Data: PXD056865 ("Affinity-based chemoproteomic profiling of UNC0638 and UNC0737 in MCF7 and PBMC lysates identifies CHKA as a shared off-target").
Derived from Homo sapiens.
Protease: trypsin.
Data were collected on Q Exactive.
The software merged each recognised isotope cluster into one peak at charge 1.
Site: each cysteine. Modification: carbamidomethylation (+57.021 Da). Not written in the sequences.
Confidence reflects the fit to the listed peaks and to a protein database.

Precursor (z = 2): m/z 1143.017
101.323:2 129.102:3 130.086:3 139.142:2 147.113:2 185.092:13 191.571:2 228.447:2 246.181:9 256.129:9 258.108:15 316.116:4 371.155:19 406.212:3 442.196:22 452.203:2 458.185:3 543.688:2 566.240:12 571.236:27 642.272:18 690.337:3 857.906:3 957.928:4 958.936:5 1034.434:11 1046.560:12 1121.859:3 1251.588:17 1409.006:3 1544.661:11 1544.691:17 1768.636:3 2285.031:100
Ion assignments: 129.102 y1-H2O, 130.086 y1-NH3, 147.113 y1, 185.092 b2, 246.181 y2, 256.129 b3, 258.108 AAD internal, 316.116 DAE internal, 371.155 b4, 406.212 y3, 442.196 b5, 566.240 y4, 571.236 b6, 642.272 b7, 857.906 y15^2+, 957.928 y17^2+, 1034.434 y8, 1251.588 b13, 1544.691 y13, 2285.031 precursor
Plausible peptides:
- [Acetyl]-AAADAEAVPARGEPQQDCCVK - very strong, 99%
Modified residues: acetylation on the N-terminus
Bond coverage: 12 of 20